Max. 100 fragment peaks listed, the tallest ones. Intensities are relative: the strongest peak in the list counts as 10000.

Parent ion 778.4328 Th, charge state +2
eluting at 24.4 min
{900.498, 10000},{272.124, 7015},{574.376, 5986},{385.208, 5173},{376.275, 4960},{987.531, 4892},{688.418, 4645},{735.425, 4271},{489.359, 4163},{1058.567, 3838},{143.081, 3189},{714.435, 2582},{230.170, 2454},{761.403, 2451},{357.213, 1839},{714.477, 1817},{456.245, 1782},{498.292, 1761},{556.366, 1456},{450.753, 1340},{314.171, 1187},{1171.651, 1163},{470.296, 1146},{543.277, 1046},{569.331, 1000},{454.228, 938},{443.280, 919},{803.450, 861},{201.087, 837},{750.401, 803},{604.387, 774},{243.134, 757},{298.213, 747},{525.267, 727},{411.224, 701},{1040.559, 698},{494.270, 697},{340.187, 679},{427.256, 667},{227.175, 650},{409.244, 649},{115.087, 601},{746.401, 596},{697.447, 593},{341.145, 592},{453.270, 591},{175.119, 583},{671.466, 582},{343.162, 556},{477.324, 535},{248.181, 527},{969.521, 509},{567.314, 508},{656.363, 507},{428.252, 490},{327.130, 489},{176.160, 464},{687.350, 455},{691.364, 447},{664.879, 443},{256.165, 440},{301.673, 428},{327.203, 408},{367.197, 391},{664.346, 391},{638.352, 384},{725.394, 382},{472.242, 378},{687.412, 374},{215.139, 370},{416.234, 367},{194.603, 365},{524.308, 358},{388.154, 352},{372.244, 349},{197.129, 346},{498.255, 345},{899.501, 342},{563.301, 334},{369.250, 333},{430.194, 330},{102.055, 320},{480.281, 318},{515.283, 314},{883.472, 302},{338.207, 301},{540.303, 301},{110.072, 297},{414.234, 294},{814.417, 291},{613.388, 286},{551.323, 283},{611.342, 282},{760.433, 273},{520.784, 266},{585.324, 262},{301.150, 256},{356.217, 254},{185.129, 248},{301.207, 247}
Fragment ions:
ion	m/z
y1	376.275
y2	477.324
y3	574.376
y4	688.418
y5	803.450
y6	900.498
y6++	450.753
y7	987.531
y7++	494.270
y8	1058.567
y9	1171.651
b2	143.081
b3	272.124
b4	385.208
b5	498.292
b6	569.331
b7	656.363
y3-H2O	556.366
y6-NH3	883.472
y7-H2O	969.521
y8-H2O	1040.559
y8-H2O++	520.784
b4-H2O	367.197
b5-H2O	480.281
b6-H2O	551.323
b7-H2O	638.352
a2	115.087
a4	357.213
a5	470.296
internal LA	185.129
internal AE	201.087
internal EI-CO	215.139
internal IL	227.175
internal EI	243.134
internal ILA	298.213
internal AEI	314.171
internal PDN	327.130
internal EIL-H2O	338.207
internal EIL	356.217
internal AEIL	427.256
imm E	102.055
cleaved tag	230.170
Interpretation: AAEILASPDNPTK(tmt)
Posterior probability: 99%
Mods: a TMT 6/10/11-plex tag on K13
Monoisotopic mass: 1554.8456 Da
Bond coverage: 11 of 12
Taxon: Oceanidesulfovibrio marinus
Residues the ladder does not order: none

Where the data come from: In terms of species, the sample is from Oceanidesulfovibrio marinus. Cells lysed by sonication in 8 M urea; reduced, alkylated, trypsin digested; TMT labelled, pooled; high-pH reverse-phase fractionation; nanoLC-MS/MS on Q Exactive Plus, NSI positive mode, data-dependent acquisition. Experimental condition: run type: fraction series; strain: CS1; material: cells. Proteolysis was carried out with trypsin. Acquired on Q Exactive Plus with HCD.